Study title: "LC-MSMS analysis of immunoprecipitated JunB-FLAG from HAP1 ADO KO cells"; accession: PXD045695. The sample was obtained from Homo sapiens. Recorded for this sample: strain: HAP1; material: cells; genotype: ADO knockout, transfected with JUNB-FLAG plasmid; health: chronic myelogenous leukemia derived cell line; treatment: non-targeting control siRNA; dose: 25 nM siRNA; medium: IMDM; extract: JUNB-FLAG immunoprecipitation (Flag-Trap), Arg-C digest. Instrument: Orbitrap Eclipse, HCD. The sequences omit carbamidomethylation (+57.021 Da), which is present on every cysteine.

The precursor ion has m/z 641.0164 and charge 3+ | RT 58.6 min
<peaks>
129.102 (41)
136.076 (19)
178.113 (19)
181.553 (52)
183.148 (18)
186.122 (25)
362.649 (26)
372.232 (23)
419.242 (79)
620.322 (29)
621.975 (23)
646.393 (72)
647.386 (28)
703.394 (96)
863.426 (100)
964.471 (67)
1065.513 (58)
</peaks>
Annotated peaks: {"419.242": "y3", "703.394": "y6", "863.426": "y7", "964.471": "y8", "1065.513": "y9", "186.122": "b2", "646.393": "b6", "372.232": "b7 2+", "136.076": "imm(Y)"}
Likeliest peptide: GKLYLAPLTTCGNLPFR (secure)
Mods: only the fixed ones
Formula: C88H141N23O23S
Calculated monoisotopic mass: 1920.0291 Da
Precursor error: -0.9 ppm
Cleavages seen: 8 of 16
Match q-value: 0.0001
Protein: tRNA-dihydrouridine(47) synthase [NAD(P)(+)]-like (DUS3L, Q96G46)
Protein positions: 305-321
Protein's organism: Homo sapiens
Stretches of unproven order: G1-K2, L3-A6, G12-L14, P15-R17